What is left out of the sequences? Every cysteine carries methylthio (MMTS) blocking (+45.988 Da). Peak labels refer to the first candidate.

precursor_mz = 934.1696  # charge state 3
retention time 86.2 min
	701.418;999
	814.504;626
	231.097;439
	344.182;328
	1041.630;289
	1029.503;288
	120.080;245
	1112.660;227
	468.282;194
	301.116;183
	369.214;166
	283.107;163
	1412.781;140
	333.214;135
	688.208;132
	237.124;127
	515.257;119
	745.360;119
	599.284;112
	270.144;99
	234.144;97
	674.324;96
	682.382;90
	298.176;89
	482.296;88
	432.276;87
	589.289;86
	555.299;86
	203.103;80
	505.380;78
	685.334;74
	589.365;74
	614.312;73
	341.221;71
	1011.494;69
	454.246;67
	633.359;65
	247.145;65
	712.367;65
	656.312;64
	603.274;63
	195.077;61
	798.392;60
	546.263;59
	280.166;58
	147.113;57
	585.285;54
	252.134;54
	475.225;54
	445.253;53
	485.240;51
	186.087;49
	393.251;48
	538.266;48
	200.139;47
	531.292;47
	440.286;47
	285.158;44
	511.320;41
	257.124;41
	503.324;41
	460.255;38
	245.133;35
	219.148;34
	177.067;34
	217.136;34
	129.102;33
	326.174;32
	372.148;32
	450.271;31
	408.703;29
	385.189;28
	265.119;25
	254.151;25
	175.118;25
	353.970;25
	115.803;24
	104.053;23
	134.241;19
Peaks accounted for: 147.113 y1+ | 234.144 y2+ | 333.214 y3+ | 432.276 y4+ | 503.324 y5+ | 701.418 y7+ | 814.504 y8+ | 1041.630 y10+ | 1112.660 y11+ | 1412.781 y14+ | 231.097 b2+ | 344.182 b3+ | 475.225 b4+ | 546.263 b5+ | 603.274 b6+ | 674.324 b7+ | 745.360 b8+ | 1029.503 b11+ | 129.102 y1-H2O+ | 326.174 b3-H2O+ | 656.312 b7-H2O+ | 798.392 b9-H2O+ | 1011.494 b11-H2O+ | 203.103 a2+ | 186.087 int AN | 217.136 int LM-CO | 219.148 int VF-CO | 245.133 int LM | 247.145 int VF | 252.134 int PTA-H2O | 257.124 int AAN | 270.144 int PTA | 285.158 int ANV | 301.116 int NDA | 341.221 int NIL | 369.214 int PTAV | 460.255 int NVFV | 468.282 int PTAVV | 104.053 immonium M | 120.080 immonium F
Sequence: TELMAGAAANVFVINDAANILPTAVVSK (prob. 99%)
Elemental formula: C124H206N32O39S
Monoisotopic mass: 2799.4841 Da
Explained intensity: 71%
Bonds covered: 18 of 27
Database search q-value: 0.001
Order taken from the database: T1-E2, A9-V11, F12-I14, N15-A17, N19-I20, P22-T23

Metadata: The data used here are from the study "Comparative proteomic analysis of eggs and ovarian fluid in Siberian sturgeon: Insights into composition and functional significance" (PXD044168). Species of origin: Acipenser baerii. Digestion protease: trypsin. Measured on Orbitrap Exploris 480.